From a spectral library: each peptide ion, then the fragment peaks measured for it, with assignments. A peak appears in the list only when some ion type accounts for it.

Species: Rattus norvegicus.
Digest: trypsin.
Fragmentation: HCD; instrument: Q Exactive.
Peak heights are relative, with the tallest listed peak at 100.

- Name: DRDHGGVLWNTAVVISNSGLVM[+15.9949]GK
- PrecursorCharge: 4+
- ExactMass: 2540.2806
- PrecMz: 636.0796
# Peak m/z	I	assignment
147.113	29	y1
159.091	53	imm. W
173.128	55	int. IS-CO
183.113	29	int. IS-H2O
201.123	42	int. IS
202.083	26	int. SN
204.135	26	y2
214.120	27	int. GGV
216.099	27	int. NT
287.172	38	y3-CH4SO
351.169	71	y3
450.239	58	y4
575.772	33	b10²⁺
617.294	88	b11-H2O²⁺
620.344	66	y6
626.292	38	b11²⁺
652.806	52	b12-H2O²⁺
661.816	79	b12²⁺
707.379	43	y7
711.352	54	b13²⁺
737.334	34	b7
757.421	24	y8-CH4SO
821.421	36	y8
844.455	46	y9-CH4SO
850.415	73	b8
891.424	26	y9-NH3
908.449	100	y9
957.539	33	y10-CH4SO
1021.531	57	y10
1036.496	26	b9
Assignment confidence: 0.99

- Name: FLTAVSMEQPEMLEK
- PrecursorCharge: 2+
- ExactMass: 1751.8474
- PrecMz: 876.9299
# Peak m/z	I	assignment
233.165	55	a2
261.160	43	b2
344.196	34	b3-H2O
362.206	21	b3
415.233	30	b4-H2O
433.244	19	b4
746.376	76	y6
1003.472	28	y8
1134.511	32	y9
1221.546	100	y10
1320.618	34	y11
Assignment confidence: 0.98

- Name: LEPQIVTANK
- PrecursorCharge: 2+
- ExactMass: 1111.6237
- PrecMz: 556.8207
# Peak m/z	I	assignment
147.113	100	y1
215.140	67	a2
243.134	24	b2
433.238	26	y4
532.309	27	y5
645.392	38	y6
870.506	41	y8
Assignment confidence: 0.99

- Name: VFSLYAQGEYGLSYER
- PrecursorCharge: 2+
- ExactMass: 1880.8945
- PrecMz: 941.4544
# Peak m/z	I	assignment
175.119	63	y1
219.150	26	a2
247.143	40	b2
316.165	27	b3-H2O
334.177	37	b3
554.262	35	y4
724.362	27	y6
887.427	29	y7
1073.486	91	y9
1201.545	44	y10
1272.578	100	y11
1435.633	56	y12
Assignment confidence: 0.99

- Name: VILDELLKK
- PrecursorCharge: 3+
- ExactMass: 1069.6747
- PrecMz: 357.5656
# Peak m/z	I	assignment
147.113	45	y1
185.165	100	a2
199.180	40	int. IL-CO
201.124	34	int. LD-CO
213.160	20	b2
227.177	14	int. IL
229.119	31	int. LD
242.187	22	int. LK
243.133	8	int. EL
245.077	31	int. DE
275.209	31	y2
388.293	15	y3
429.768	14	y7²⁺
471.242	14	int. ILDE
501.375	15	y4
630.414	21	y5
745.442	85	y6
858.521	20	y7
Assignment confidence: 0.98